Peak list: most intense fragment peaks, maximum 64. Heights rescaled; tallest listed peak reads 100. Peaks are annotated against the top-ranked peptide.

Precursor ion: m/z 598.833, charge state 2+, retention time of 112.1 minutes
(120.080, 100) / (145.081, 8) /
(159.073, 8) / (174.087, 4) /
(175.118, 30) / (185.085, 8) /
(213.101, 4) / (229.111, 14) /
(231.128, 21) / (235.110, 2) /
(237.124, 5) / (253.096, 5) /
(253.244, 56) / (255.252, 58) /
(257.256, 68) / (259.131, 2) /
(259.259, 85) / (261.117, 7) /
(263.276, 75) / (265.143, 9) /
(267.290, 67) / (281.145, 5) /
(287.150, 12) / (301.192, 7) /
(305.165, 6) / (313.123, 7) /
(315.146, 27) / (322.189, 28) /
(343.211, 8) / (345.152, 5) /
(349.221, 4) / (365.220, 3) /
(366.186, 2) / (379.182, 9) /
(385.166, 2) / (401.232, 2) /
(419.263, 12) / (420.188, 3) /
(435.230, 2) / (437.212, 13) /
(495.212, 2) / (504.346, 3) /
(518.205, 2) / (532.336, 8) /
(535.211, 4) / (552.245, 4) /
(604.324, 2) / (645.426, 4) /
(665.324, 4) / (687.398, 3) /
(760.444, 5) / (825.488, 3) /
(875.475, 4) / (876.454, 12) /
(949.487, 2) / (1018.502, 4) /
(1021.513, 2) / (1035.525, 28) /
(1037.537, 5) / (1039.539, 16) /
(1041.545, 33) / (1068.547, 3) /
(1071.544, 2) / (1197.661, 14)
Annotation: 120.08 -> Imm-F, 175.12 -> y1, 322.19 -> y2, 437.21 -> y3, 419.26 -> b1, 532.34 -> b2, 305.17 -> y2-NH3, 760.44 -> b4, 645.43 -> b3, 875.48 -> b5, 552.25 -> y4, 535.21 -> y4-NH3, 665.32 -> y5, 504.35 -> a2, 420.19 -> y3-NH3
Rank 1: (tmtpro)-NILDDFR
Match confidence: 99%
Backbone bonds with an ion: 6 of 6
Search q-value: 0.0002
Neutral mass: 1195.651 Da
Residues whose order the peaks leave open: none

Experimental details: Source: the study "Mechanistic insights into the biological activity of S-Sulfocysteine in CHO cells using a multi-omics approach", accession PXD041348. Source species: Cricetulus griseus. The sample: run type: fraction series; strain: CHO-K1 GS; material: cells; extract: tryptic peptides, high pH reversed-phase fraction; fraction: fraction 2. Digestion was done with trypsin. These spectra were measured on timsTOF Pro.